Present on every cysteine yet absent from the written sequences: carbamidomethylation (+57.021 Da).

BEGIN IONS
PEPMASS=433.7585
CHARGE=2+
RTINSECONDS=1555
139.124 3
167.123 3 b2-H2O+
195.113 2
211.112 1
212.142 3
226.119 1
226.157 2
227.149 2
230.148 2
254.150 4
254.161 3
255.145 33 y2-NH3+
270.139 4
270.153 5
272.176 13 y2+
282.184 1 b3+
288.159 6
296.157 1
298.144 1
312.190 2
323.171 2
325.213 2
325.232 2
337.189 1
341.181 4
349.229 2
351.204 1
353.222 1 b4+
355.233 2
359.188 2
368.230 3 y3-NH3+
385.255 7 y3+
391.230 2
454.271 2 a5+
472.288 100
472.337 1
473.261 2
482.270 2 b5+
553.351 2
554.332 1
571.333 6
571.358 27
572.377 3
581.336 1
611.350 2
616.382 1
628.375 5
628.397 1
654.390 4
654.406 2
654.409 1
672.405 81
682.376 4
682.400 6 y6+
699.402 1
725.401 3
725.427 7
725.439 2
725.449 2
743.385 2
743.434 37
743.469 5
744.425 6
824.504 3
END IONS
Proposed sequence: ALPAELPR
Posterior probability: 90%
PTMs: none; Chemical formula: C39H67N11O11; Mass error: +0.3 ppm; Intensity explained: 16%; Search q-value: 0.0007; From protein: Leucine rich repeat containing 10B (Lrrc10b, G3XA50); Protein positions: 150-157; Observed mass: 865.502 Da; Residues the ladder does not order: A1-L2, P7-R8

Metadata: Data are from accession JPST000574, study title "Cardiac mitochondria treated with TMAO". Organism: Mus musculus. The sample: run type: fraction series; material: cardiac mitochondria; extract: SDS-PAGE in-gel tryptic digest. enzyme=trypsin. Recorded on TripleTOF 5600.